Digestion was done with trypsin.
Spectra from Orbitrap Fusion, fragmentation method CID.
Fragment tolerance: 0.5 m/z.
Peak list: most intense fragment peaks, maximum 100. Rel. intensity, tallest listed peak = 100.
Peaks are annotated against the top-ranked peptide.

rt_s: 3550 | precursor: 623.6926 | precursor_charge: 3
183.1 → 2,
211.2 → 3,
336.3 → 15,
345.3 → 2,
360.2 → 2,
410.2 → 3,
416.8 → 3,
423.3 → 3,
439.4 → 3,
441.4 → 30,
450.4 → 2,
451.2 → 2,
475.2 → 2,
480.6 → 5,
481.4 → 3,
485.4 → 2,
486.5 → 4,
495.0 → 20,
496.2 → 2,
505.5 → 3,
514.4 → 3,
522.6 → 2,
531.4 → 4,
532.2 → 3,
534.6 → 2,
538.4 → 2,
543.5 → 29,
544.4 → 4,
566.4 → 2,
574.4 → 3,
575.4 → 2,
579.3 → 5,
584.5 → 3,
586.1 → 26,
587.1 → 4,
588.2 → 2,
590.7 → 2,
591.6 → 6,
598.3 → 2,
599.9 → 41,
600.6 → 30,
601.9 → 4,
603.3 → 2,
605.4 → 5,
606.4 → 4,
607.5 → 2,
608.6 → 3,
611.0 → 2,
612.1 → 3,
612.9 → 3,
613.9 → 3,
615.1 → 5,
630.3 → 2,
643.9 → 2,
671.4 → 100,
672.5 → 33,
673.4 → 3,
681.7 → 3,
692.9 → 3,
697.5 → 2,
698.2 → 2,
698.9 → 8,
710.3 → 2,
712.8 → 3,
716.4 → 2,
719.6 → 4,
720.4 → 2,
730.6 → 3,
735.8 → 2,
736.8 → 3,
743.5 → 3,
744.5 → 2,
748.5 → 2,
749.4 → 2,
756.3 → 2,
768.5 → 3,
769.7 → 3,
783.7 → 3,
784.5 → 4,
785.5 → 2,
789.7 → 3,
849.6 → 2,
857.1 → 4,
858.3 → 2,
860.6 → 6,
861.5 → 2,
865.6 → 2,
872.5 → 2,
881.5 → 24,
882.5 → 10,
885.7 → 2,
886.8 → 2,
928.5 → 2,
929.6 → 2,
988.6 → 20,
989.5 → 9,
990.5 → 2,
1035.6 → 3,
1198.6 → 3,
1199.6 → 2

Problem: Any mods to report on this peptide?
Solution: No, none.

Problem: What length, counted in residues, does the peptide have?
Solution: 17 residues in total.

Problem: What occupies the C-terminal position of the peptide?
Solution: R, arginine.

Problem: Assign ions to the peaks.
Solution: [(360.2, "y3"), (574.4, "y5"), (671.4, "y6"), (336.3, "y6²⁺"), (784.5, "y7"), (881.5, "y8"), (441.4, "y8²⁺"), (505.5, "y9²⁺"), (857.1, "y15²⁺"), (885.7, "y16²⁺"), (451.2, "b4"), (579.3, "b5"), (860.6, "b8"), (988.6, "b9"), (495.0, "b9²⁺"), (543.5, "b10²⁺"), (599.9, "b11²⁺"), (672.5, "y6 13C"), (785.5, "y7 13C"), (861.5, "b8 13C"), (882.5, "y8 13C"), (989.5, "b9 13C")]

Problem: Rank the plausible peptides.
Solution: VGFFKPIAQPLPVDQGR (99%)